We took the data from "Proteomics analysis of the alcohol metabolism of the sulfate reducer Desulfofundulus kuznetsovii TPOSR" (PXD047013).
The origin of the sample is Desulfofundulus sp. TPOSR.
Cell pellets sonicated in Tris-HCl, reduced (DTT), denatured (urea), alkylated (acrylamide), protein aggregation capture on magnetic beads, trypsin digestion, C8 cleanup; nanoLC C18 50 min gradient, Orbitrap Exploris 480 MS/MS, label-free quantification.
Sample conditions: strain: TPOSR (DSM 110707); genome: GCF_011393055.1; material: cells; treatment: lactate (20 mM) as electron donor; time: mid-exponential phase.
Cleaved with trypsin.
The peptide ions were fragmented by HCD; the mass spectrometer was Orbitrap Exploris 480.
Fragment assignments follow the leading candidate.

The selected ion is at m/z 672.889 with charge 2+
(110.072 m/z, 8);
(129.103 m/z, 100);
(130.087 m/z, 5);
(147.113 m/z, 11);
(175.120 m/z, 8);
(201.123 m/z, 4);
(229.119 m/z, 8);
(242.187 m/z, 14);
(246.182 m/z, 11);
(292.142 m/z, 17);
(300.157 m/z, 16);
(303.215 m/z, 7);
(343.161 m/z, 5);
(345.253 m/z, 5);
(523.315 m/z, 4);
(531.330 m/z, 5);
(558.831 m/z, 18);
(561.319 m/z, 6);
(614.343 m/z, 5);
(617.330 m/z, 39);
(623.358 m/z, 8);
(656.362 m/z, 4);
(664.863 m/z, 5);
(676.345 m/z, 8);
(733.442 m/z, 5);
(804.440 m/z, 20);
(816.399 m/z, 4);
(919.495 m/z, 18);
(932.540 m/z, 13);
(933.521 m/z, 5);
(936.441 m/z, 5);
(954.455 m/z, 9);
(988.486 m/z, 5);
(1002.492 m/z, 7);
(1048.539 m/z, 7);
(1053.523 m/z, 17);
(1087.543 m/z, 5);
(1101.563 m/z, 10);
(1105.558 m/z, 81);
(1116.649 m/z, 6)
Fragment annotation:
175.120,y1+ +R
561.319,y4+ +LWS
676.345,y5+ +D
804.440,y6+ +K
932.540,y7+ +K
523.315,y8++ +L
1116.649,y9+ +A
558.831,y9++
623.358,y10++ +E
229.119,b2+ +VE
300.157,b3+ +A
614.343,y10-H2O++
201.123,a2+
Match: VEALKKDLWSR (very high, 99%)
Cleavages seen: 8 of 10
Measured neutral mass: 1343.763 Da
Residues the ladder does not order: L8-S10